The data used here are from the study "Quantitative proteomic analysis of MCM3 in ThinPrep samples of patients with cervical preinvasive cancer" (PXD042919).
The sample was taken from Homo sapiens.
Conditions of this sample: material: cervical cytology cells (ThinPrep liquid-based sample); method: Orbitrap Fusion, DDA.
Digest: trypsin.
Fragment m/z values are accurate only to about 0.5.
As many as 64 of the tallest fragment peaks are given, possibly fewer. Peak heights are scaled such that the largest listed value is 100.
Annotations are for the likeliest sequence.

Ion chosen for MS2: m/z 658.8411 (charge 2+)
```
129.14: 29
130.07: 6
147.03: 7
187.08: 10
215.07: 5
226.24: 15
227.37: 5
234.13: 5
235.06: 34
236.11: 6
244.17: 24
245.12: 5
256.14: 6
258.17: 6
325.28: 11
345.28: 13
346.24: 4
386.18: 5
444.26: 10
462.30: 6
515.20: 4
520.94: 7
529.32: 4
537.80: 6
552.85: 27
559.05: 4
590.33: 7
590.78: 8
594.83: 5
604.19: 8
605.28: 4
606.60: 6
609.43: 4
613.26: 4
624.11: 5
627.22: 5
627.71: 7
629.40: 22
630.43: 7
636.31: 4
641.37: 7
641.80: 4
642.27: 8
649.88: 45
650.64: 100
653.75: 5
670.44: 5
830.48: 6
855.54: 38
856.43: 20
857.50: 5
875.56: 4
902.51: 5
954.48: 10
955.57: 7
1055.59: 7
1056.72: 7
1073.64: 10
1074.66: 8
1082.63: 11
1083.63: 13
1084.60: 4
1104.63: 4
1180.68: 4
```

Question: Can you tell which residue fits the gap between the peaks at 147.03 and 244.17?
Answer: A gap of 97.14 fits proline (P), residue mass 97.05.

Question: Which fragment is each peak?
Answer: 147.03 = y1; 244.17 = y2; 629.40 = y5; 855.54 = y7; 954.48 = y8; 1082.63 = y9; 590.33 = y10^2; 235.06 = b2; 462.30 = b4; 1073.64 = b9; 129.14 = y1-18; 226.24 = y2-18; 515.20 = y4-17; 345.28 = b3-18; 444.26 = b4-18; 670.44 = b6-18; 1055.59 = b9-18; 649.88 = p-18^2; 630.43 = y5 M+1; 856.43 = y7 M+1; 955.57 = y8 M+1; 1074.66 = b9 M+1

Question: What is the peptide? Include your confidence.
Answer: HPKVPEPC(cam)QPK - almost certain, 99%

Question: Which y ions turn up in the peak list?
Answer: y1, y2, y5, y7, y8, y9 and y10.

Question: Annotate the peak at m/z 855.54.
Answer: At m/z 855.54: y7, corresponding to the last 7 residues (PEPCQPK), charge 1+.